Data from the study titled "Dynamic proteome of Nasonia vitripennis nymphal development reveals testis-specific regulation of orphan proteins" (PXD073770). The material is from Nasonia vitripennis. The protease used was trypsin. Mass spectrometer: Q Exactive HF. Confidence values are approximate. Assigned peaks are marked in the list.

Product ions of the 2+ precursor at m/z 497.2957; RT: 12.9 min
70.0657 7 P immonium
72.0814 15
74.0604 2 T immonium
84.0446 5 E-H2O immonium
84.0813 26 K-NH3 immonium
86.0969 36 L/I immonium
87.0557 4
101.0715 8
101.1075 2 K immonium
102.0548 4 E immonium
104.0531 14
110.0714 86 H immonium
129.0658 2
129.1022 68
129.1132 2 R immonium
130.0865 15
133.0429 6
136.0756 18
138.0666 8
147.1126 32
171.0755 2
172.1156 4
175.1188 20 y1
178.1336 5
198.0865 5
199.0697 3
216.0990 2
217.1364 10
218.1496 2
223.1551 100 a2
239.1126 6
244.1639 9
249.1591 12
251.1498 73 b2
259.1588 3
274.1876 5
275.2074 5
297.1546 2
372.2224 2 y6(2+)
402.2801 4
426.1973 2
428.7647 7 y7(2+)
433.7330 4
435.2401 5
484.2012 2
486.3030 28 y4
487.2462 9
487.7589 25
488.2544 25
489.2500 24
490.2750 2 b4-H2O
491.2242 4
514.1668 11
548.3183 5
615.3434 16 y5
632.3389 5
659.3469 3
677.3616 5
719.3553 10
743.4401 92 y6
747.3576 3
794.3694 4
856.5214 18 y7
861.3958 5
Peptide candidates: {"HIKEPITR": "99%"}
Calculated monoisotopic mass: 992.5767 Da | Explained intensity: 56% | Backbone bonds with an ion: 5 of 7 | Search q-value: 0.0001 | Protein match: Dolichyl-diphosphooligosaccharide--protein glycosyltransferase subunit 2 (A0A7M7G6W1) | Protein positions: 64-71 | Residues whose order the peaks leave open: P5-T7